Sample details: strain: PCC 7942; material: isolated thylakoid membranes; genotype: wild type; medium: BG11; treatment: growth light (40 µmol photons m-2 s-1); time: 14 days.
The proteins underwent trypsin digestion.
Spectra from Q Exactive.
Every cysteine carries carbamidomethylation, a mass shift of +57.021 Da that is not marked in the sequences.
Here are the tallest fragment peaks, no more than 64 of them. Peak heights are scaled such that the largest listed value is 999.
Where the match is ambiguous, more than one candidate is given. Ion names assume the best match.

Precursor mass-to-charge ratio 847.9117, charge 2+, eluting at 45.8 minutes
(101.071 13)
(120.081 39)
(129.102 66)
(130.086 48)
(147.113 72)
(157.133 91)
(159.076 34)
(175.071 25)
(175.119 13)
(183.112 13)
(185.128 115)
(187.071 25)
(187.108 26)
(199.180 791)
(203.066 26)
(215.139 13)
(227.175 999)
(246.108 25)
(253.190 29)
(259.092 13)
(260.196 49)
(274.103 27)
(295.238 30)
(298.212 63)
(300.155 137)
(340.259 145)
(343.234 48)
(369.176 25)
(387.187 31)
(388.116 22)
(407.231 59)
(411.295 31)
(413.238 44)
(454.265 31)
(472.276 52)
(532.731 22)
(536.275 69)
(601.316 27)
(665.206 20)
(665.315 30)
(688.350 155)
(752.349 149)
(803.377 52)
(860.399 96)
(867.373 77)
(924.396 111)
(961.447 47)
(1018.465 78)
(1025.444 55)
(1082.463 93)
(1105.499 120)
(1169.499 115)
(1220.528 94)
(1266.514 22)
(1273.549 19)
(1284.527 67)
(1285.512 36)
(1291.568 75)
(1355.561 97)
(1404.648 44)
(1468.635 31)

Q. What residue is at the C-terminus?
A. That is lysine (K).

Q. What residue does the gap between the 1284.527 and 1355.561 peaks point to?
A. The spacing comes out at 71.034. That corresponds to alanine (A), residue mass 71.037.

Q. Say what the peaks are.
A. y1 at 147.113, y2 at 260.196, y3 at 407.231, y4 at 536.275, y5 at 665.315, y6 at 752.349, y7 at 867.373, y8 at 924.396, y9 at 1025.444, y10 at 1082.463, y11 at 1169.499, y12 at 1284.527, y13 at 1355.561, y14 at 1468.635, b2 at 227.175, b3 at 340.259, b4 at 411.295, y1-H2O at 129.102, y1-NH3 at 130.086, y3-CH4SO at 343.234, y4-CH4SO at 472.276, y5-CH4SO at 601.316, y6-CH4SO at 688.350, y7-CH4SO at 803.377, y8-CH4SO at 860.399, y9-CH4SO at 961.447, y10-CH4SO at 1018.465, y10-H2O^2+ at 532.731, y11-CH4SO at 1105.499, y12-CH4SO at 1220.528, y12-H2O at 1266.514, y13-CH4SO at 1291.568, y14-CH4SO at 1404.648, a2 at 199.180, int(LA-CO) at 157.133, int(GT) at 159.076, int(DS-CO) at 175.071, int(LA) at 185.128, int(AD) at 187.071, int(DS) at 203.066, int(SGT) at 246.108, int(EE) at 259.092, int(ADS) at 274.103, int(LLA) at 298.212, int(LAD) at 300.155, int(LADS) at 387.187, int(LLAD) at 413.238

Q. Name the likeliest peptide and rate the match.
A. ILLADSGTGN[Deamidated]SEEM[Oxidation]LK
Conf.: 0.99

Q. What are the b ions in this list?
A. b2, b3 and b4.